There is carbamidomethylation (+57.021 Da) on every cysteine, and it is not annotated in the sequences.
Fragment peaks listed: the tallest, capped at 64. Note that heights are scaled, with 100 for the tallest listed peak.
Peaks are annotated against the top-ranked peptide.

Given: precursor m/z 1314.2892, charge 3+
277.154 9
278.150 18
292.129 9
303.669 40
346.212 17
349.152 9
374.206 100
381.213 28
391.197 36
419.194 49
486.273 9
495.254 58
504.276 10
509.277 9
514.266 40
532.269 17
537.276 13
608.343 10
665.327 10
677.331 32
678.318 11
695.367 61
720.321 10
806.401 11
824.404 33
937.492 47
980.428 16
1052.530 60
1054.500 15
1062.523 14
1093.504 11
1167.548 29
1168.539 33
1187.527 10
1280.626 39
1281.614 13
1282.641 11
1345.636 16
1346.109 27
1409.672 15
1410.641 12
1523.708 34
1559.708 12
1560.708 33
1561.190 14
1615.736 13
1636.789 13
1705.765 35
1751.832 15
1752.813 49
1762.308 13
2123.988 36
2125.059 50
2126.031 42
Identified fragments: {"y3 +YAK": 381.21, "y4 +N": 495.25, "y5 +L": 608.34, "y6 +S": 695.37, "y7 +E": 824.40, "y8 +I": 937.49, "y9 +D": 1052.53, "y10 +D": 1167.55, "y11 +L": 1280.63, "y12 +E": 1409.67, "y13 +N": 1523.71, "y14 +L": 1636.79, "y15 +D": 1751.83, "y18^2+ +PFK": 1062.52, "y23^2+": 1345.64, "y27^2+": 1559.71, "b4": 419.19, "b5 +I": 532.27, "y7-H2O": 806.40, "y30-H2O^2+": 1752.81, "b5-H2O": 514.27, "b6-H2O": 677.33, "a4": 391.20, "a5": 504.28, "internal YI": 277.15, "internal YQ": 292.13, "internal PYI": 374.21, "internal PYIYQ": 665.33}
What it could be:
1. GTPYIYQGEEIGMTNYPFKDLNELDDIESLNYAK (secure)
PTMs: none
Elemental formula: C177H262N40O60S
Calculated mass: 3939.8401 Da
Precursor mass error: +1.4 ppm
Intensity explained: 62%
Bonds covered: 18 of 33
Species: Streptococcus mutans
Stretches of unproven order: G1-Y4, Y6-Q7, G8-I11, G12-Y16, P17-K19, Y32-K34

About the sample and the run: The sample is from Streptococcus mutans serotype C. Experimental condition: material: cytoplasmic membrane; medium: Terleckyj defined medium; genotype: wild type. Enzymatic digestion was performed using trypsin. Recorded on Q Exactive HF.